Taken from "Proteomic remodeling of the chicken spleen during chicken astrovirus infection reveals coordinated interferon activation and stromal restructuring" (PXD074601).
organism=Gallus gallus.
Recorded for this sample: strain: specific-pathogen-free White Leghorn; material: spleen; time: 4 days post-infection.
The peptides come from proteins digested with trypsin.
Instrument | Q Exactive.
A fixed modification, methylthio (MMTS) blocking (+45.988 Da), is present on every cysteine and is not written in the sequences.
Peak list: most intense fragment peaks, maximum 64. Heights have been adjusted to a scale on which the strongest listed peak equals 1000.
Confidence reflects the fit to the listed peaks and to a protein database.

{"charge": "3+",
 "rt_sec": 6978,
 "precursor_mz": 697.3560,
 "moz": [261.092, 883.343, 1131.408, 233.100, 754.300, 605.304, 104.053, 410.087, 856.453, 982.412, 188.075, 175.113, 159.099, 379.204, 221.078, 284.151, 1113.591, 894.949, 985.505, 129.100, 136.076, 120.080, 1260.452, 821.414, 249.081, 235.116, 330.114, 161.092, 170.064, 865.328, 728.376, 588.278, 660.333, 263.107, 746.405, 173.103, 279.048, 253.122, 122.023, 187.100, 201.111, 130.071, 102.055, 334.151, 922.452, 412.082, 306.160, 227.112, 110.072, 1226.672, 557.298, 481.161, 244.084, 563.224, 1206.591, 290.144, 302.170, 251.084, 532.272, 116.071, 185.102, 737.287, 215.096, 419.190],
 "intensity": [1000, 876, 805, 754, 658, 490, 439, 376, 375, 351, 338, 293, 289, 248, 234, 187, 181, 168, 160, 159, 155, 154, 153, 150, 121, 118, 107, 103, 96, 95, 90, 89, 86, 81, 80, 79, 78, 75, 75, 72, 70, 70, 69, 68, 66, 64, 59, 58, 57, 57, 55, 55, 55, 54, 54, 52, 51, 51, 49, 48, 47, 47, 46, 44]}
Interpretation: TSIFWNDIKEPVQIEDR
Probability correct: 0.99
Calculated monoisotopic mass: 2089.0480 Da | Precursor mass error: -0.9 ppm | Share of listed intensity explained: 16% | Cleavages seen: 11 of 16 | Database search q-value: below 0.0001 | Observed mass: 2089.046 Da
Peak assignments: E immonium at 102.055; F immonium at 120.080; a2+ at 161.092; y2+ at 290.144; b3+ at 302.170; y3+ at 419.190; y4+ at 532.272; y9++ at 557.298; y5+ at 660.333; y12++ at 728.376; y13++ at 821.414; y7+ at 856.453; y14++ at 894.949; y8+ at 985.505; y9+ at 1113.591; y10+ at 1226.672